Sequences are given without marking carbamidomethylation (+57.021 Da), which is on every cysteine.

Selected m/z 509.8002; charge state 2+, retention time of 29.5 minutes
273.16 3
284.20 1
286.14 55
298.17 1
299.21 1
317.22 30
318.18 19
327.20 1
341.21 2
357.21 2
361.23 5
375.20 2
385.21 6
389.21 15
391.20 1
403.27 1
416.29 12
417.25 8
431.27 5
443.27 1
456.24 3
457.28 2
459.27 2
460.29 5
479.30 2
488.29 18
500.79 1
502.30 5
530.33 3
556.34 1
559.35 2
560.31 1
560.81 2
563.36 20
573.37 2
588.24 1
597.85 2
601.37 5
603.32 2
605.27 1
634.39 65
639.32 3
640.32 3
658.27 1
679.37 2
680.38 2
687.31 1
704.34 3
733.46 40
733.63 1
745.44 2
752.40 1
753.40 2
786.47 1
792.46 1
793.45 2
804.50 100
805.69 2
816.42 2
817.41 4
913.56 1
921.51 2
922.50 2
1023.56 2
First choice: DVAVAFVIGK
Certainty: 0.99
Mods: none | Chemical formula: C48H79N11O13 | Explained intensity: 74% | Backbone bonds with an ion: 6 of 9 | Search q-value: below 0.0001 | Source protein: GYF domain-containing protein (MXAN_2752, Q1D8Q4) | Measured neutral mass: 1017.586 Da | Residues the ladder does not order: D1-V2, I8-K10
Annotation: 286.14 [b3] | 317.22 [y3] | 318.18 [internal VAF] | 357.21 [a4] | 385.21 [b4] | 416.29 [y4] | 417.25 [internal VAFV] | 431.27 [internal AFVI] | 456.24 [b5] | 500.79 [parent-H2O(2+)] | 563.36 [y5] | 603.32 [b6] | 634.39 [y6] | 733.46 [y7] | 804.50 [y8]

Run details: Species of origin: Myxococcus xanthus DK 1622. Digestion was done with trypsin. The mass spectrometer used was Orbitrap Exploris 480, with HCD as the fragmentation method.